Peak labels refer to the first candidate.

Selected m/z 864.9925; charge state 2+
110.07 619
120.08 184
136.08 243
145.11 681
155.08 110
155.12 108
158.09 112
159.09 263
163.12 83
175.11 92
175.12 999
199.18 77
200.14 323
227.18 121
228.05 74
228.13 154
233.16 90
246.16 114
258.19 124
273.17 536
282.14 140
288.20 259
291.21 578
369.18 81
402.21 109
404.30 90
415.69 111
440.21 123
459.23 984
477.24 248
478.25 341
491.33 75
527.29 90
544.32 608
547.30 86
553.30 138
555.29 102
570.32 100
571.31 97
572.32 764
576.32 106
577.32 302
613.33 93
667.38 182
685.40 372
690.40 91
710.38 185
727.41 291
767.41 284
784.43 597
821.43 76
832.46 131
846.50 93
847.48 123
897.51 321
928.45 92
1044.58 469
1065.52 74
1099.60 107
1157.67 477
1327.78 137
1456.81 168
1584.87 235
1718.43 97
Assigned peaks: 175.12 (y1), 288.20 (y2), 727.41 (y7), 784.43 (y8), 897.51 (y9), 1044.58 (y10), 1157.67 (y11), 1327.78 (y13), 1456.81 (y14), 273.17 (b1), 402.21 (b2), 459.23 (b3), 572.32 (b4), 685.40 (b5), 832.46 (b6), 158.09 (y1-NH3), 613.33 (y6-NH3), 710.38 (y7-NH3), 767.41 (y8-NH3), 570.32 (y11-H2O++), 555.29 (b4-NH3), 544.32 (a4), 155.08 (internal-GP), 199.18 (internal-II-CO), 227.18 (internal-II), 282.14 (internal-PPS), 369.18 (internal-PPSS), 440.21 (internal-PPSSA), 553.30 (internal-PPSSAI), 120.08 (imm(F)), 145.11 (tag ion)
Assignment: (itraq4)-QEGIIFIGPPSSAIR (confidence 99%)
PTMs: an iTRAQ 4-plex tag on the N-terminus
Error: +0.7 ppm
Intensity explained: 64%
Cleavages seen: 10 of 14
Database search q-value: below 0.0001
Protein match: Methylcrotonoyl-CoA carboxylase subunit alpha, mitochondrial (Mccc1, Q99MR8)
Location: 140-154
Neutral mass: 1727.970 Da
Stretches of unproven order: P9-A13

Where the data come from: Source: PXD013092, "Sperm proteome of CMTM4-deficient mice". Material from Mus musculus was analysed. Experimental condition: material: sperm; itraq mix: Cmtm4 knockout and wild type. Proteolytic enzyme: trypsin. The measurements were made on Q Exactive.